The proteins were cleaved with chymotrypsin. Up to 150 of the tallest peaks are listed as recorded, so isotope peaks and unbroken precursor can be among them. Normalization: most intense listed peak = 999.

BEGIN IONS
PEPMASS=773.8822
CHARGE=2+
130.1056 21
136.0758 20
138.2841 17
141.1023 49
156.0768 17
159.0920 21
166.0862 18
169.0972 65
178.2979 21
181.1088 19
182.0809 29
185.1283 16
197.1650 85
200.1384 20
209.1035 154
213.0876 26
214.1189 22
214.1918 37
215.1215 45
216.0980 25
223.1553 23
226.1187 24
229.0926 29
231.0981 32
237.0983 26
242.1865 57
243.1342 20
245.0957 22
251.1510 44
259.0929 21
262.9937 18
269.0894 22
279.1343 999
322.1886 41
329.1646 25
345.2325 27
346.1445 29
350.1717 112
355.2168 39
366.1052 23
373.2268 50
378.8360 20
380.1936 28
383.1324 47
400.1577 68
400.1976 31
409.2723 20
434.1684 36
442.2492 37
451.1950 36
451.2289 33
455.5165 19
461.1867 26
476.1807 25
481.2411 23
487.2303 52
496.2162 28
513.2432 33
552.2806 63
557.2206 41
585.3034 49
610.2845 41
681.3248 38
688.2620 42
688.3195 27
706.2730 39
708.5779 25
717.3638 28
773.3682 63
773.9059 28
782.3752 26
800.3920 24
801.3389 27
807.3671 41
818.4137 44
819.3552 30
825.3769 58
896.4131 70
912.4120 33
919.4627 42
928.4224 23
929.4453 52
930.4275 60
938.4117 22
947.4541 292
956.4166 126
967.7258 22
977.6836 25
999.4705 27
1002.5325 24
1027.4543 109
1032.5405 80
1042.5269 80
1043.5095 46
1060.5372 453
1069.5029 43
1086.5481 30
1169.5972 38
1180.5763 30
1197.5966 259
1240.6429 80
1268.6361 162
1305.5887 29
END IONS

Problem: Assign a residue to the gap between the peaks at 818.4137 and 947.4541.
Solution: gap=129.0404; residue=glutamate (E); residue mass=129.0426

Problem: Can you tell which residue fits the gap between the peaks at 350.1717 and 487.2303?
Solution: The gap amounts to 137.0586; the matching residue is histidine (H) at residue mass 137.0589.

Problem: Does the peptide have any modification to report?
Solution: No.

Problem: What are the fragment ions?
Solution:
182.08: y1 +Y
279.13: y2 +P
350.17: y3 +A
487.23: y4 +H
1305.59: y11
242.19: b2 +KI
373.23: b3 +M
717.36: b6 +NTE
818.41: b7 +T
947.45: b8 +E
1060.54: b9 +I
1197.60: b10 +H
1268.64: b11 +A
355.22: b3-H2O
800.39: b7-H2O
929.45: b8-H2O
930.43: b8-NH3
1042.53: b9-H2O
1043.51: b9-NH3
1180.58: b10-NH3
214.19: a2
345.23: a3
919.46: a8
1032.54: a9
1169.60: a10
1240.64: a11
141.10: internal AP-CO
169.10: internal AP
181.11: internal HA-CO
209.10: internal HA
213.09: internal TE-H2O
216.10: internal NT
223.16: internal IH-CO
231.10: internal TE
243.13: internal EI
251.15: internal IH
322.19: internal IHA
380.19: internal EIH
451.23: internal EIHA
461.19: internal TETE
476.18: internal MNTE
481.24: internal TEIH
136.08: immonium Y

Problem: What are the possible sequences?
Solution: KIMNTETEIHAPY
Conf.: 99%

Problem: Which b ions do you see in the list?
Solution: b2, b3, b6, b7, b8, b9, b10 and b11.